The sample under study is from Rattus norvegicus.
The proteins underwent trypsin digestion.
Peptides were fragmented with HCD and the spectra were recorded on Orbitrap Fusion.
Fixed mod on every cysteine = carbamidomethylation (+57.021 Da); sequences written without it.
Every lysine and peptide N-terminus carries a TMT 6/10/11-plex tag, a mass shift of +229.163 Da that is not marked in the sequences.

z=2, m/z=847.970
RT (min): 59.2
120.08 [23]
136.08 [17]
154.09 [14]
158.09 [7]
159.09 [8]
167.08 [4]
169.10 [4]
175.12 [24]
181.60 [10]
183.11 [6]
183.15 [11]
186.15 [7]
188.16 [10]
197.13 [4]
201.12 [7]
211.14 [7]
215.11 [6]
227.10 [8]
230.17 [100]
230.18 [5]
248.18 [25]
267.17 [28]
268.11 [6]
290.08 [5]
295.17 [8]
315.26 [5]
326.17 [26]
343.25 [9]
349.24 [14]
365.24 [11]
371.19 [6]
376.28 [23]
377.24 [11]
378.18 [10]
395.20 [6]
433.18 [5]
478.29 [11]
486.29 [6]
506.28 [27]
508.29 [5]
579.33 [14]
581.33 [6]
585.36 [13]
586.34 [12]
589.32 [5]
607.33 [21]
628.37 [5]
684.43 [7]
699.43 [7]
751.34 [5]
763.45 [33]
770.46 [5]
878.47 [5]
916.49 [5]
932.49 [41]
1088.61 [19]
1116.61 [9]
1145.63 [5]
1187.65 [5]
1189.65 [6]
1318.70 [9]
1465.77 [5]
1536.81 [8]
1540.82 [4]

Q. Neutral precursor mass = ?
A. M = (m/z − 1.00728) × 2 = 1693.925 Da.

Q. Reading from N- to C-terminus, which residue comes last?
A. Arginine, i.e. R.

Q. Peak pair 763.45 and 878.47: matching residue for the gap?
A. Between the peaks lies a gap of 115.02, matching aspartate (D), for which the residue mass is 115.03.

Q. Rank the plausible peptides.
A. FETPLDLAALYGR
Est. probability: 0.99

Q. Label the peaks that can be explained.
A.
120.08	immonium F
136.08	immonium Y
158.09	y1-NH3
175.12	y1
183.15	internal-PL-CO
211.14	internal-PL
215.11	y2-NH3
230.17	intact tag
326.17	internal-PLD
349.24	a1
371.19	internal-DLAA
377.24	b1
378.18	y3-NH3
395.20	y3
478.29	a2
506.28	b2
508.29	y4
581.33	internal-PLDLAA
589.32	b3-H2O
607.33	b3
763.45	y7
878.47	y8
932.49	b6
1088.61	y10
1116.61	b8
1187.65	b9
1189.65	y11
1318.70	y12

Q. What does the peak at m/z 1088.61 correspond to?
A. Peak at m/z 1088.61, assigned y10: the last 10 residues (PLDLAALYGR), charge 1+.

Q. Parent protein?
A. Ankyrin repeat and sterile alpha motif domain containing 1A (Anks1a, A0A8I6AJG9), residues 179 to 191.